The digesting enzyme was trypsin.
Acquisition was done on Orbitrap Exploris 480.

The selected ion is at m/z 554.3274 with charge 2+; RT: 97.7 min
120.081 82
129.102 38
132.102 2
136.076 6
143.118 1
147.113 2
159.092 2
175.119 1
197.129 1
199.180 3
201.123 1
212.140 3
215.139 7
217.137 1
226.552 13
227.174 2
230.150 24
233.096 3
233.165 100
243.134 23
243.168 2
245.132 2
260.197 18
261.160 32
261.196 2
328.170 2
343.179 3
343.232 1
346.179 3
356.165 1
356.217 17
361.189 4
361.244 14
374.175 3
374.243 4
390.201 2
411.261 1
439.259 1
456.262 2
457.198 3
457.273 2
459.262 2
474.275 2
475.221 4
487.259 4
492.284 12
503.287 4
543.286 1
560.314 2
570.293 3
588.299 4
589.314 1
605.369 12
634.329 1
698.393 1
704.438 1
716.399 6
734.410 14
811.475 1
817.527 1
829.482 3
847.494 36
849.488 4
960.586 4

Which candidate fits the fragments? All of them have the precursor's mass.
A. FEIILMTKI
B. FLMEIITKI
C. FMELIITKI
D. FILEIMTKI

D: FILEIMTKI. Matches (b and y ions) = 8 for A, 7 for B, 5 for C and 11 for D.

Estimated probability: 0.99
Peak annotations: 120.081 is immonium F | 132.102 is y1 | 199.180 is IL-CO internal | 212.140 is TK-H2O internal | 215.139 is LE-CO internal | 217.137 is IM-CO internal | 227.174 is IL internal | 230.150 is TK internal | 233.096 is MT internal | 233.165 is a2 | 243.134 is LE internal | 243.168 is y2-NH3 | 245.132 is IM internal | 260.197 is y2 | 261.160 is b2 | 328.170 is IMT-H2O internal | 343.179 is MTK-H2O internal | 343.232 is y3-H2O | 346.179 is IMT internal | 356.165 is EIM-H2O internal | 356.217 is ILE internal | 361.189 is MTK internal | 361.244 is y3 | 374.175 is EIM internal | 374.243 is b3 | 474.275 is y4-H2O | 475.221 is EIMT internal | 487.259 is LEIM internal | 492.284 is y4 | 503.287 is b4 | 605.369 is y5 | 716.399 is y6-H2O | 734.410 is y6 | 829.482 is y7-H2O | 847.494 is y7 | 960.586 is y8